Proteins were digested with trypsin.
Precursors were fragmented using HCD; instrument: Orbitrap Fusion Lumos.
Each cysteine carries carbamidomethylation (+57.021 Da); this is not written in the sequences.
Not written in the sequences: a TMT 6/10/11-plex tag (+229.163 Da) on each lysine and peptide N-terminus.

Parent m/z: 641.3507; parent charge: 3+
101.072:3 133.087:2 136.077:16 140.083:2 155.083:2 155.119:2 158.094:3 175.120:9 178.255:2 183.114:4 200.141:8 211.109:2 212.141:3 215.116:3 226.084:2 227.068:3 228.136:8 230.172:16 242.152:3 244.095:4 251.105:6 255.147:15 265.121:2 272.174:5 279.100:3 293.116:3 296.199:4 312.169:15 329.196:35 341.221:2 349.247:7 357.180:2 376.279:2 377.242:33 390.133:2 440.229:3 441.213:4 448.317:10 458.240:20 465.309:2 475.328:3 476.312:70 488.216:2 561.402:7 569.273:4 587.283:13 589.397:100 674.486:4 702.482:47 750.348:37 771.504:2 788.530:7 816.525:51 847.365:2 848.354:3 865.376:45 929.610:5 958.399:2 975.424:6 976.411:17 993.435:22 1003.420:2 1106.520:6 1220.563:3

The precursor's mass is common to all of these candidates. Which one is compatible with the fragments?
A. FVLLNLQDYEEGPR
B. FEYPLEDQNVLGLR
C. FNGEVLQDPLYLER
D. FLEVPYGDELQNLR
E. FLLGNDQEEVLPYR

A, that is, FVLLNLQDYEEGPR.

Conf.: 99%
Peak identities: 101.072 (immonium Q), 136.077 (immonium Y), 155.083 (internal GP), 158.094 (y1-NH3), 175.120 (y1), 200.141 (internal LN-CO), 228.136 (internal LN), 230.172 (tag ion), 242.152 (internal LQ), 244.095 (internal QD), 251.105 (internal DY-CO), 255.147 (y2-NH3), 265.121 (internal YE-CO), 272.174 (y2), 279.100 (internal DY), 293.116 (internal YE), 312.169 (y3-NH3), 329.196 (y3), 341.221 (internal LLN), 349.247 (a1), 357.180 (internal LQD), 377.242 (b1), 440.229 (y4-H2O), 441.213 (y4-NH3), 448.317 (a2), 458.240 (y4), 476.312 (b2), 488.216 (y8-H2O++), 561.402 (a3), 569.273 (y5-H2O), 587.283 (y5), 589.397 (b3), 674.486 (a4), 702.482 (b4), 750.348 (y6), 788.530 (a5), 816.525 (b5), 847.365 (y7-H2O), 848.354 (y7-NH3), 865.376 (y7), 929.610 (b6), 975.424 (y8-H2O), 976.411 (y8-NH3), 993.435 (y8), 1106.520 (y9), 1220.563 (y10)